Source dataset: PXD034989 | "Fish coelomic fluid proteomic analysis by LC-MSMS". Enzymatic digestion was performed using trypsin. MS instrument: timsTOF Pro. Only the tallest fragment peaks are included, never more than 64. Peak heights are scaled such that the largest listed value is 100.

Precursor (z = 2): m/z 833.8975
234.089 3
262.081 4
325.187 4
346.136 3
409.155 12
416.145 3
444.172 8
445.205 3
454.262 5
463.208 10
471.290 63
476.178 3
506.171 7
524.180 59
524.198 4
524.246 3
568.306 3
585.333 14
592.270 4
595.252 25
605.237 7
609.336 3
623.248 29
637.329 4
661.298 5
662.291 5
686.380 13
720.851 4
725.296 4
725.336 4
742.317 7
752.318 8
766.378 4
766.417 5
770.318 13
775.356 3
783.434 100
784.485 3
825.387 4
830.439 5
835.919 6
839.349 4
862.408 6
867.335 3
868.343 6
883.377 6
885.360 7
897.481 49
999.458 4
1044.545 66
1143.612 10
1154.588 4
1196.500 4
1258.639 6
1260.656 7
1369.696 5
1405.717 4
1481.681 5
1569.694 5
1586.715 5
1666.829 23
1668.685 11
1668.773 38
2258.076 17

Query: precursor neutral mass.
By the relation M = (m/z − 1.00728) × 2, M is 1665.780 Da.

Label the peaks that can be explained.
y4 = 471.290, y5 = 585.333, y6 = 686.380, y7 = 783.434, y8 = 897.481, y9 = 1044.545, y10 = 1143.612, y11 = 1258.639, y12 = 1405.717, b2 = 262.081, b3 = 409.155, b4 = 524.180, b5 = 623.248, b6 = 770.318, b10 = 1196.500, y4-NH3 = 454.262, y5-NH3 = 568.306, y7-NH3 = 766.417, b4-H2O = 506.171, b5-H2O = 605.237, b7-NH3 = 867.335, a2 = 234.089, a5 = 595.252, a6 = 742.317, precursor-NH3++ = 825.387, int(PNI) = 325.187, int(PTNPN) = 524.246, int(PTNPNI) = 637.329

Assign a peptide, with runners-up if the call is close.
C[Carbamidomethyl]TFDVFNPTNPNIK
Estimated confidence: 99%

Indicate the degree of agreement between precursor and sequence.
Error -1.0 ppm vs. calculated m/z 833.8983.

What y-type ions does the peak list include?
y4, y5, y6, y7, y8, y9, y10, y11 and y12.

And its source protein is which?
Beta-microseminoprotein-like (LOC109046356, A0A9Q9UX87, Cyprinus carpio), residues 103 to 116 (shared; other genes: 2).